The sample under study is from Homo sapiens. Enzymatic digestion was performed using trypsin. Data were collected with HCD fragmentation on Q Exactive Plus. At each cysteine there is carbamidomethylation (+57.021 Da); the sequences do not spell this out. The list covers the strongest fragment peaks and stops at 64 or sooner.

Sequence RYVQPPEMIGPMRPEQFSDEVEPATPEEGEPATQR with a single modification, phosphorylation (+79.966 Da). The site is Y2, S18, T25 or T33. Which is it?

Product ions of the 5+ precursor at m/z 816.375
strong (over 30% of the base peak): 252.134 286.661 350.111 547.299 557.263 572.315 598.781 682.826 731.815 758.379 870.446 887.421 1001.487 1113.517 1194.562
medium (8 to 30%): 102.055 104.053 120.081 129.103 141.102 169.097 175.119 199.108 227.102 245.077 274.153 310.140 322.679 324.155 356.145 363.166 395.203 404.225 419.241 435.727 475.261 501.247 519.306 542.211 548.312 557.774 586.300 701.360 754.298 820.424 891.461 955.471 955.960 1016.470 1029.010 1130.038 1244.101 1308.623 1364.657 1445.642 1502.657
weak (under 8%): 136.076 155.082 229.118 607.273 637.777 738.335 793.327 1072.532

y13++ at 731.815, b20++ at 1194.562 and b22++ at 1308.623 can be explained by T25 but not by S18. With the modification on T25 there is a fit to y10++ at 557.263, y5 at 572.315 and y7 at 758.379; with it on T33 there is not. The ions b4 at 547.299, b7 at 870.446 and b8 at 1001.487 fit T25 and not Y2. T25 is the site: RYVQPPEMIGPMRPEQFSDEVEPAT[Phospho]PEEGEPATQR.

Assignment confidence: 0.99
Assigned peaks: immonium E (102.055) | immonium M (104.053) | immonium F (120.081) | immonium Y (136.076) | internal PA-CO (141.102) | internal GP (155.082) | internal PA (169.097) | y1 (175.119) | internal PE-CO (199.108) | internal PE (227.102) | internal EV (229.118) | internal DE (245.077) | b4++ (274.153) | y5++ (286.661) | b5++ (322.679) | internal PPE (324.155) | internal PAT[Phospho] (350.111) | internal PEE (356.145) | internal QFS (363.166) | y3 (404.225) | b3 (419.241) | b7++ (435.727) | y4 (475.261) | b8++ (501.247) | a4 (519.306) | internal PEEGE (542.211) | b4 (547.299) | y10++ (557.263) | y5 (572.315) | b10++ (586.300) | y11-H3PO4++ (598.781) | y13-H3PO4++ (682.826) | y6 (701.360) | y13++ (731.815) | y7 (758.379) | b7 (870.446) | y8 (887.421) | b16++ (955.471) | b8 (1001.487) | y9 (1016.470) | b17++ (1029.010) | b18++ (1072.532) | y10 (1113.517) | b19++ (1130.038) | b20++ (1194.562) | b21++ (1244.101) | b22++ (1308.623)